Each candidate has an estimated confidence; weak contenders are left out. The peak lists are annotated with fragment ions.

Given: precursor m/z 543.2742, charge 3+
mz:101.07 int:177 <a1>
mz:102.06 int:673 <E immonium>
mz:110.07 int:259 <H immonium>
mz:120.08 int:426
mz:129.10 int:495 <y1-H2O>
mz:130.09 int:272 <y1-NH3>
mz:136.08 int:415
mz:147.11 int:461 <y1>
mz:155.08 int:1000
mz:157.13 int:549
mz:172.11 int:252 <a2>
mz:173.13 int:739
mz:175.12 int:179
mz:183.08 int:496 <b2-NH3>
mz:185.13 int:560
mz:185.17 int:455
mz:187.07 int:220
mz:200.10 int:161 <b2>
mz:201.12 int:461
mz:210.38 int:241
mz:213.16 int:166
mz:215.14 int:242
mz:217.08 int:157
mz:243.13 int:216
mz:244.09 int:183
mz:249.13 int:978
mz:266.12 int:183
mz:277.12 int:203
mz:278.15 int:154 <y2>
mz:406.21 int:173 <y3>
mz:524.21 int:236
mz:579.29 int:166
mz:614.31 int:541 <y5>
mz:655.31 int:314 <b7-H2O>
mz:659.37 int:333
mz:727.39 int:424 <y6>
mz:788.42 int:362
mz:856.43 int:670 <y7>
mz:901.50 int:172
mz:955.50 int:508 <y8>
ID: QAEGSSIVELAHQMK, 99%
Formula: C68H114N20O24S
Precursor error: -1.7 ppm
Matched intensity: 41%
Bonds covered: 8 of 14
Source protein: ATP-dependent RecD2 DNA helicase (recD2, O34481)
Taxon: Bacillus subtilis
Precursor neutral mass: 1626.801 Da

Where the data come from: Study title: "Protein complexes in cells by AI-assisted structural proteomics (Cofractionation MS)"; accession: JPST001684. Sample species: Bacillus subtilis subsp. subtilis str. 168. Sample details: strain: 168. Peptides were generated by digestion with trypsin. Acquisition instrument: Q Exactive.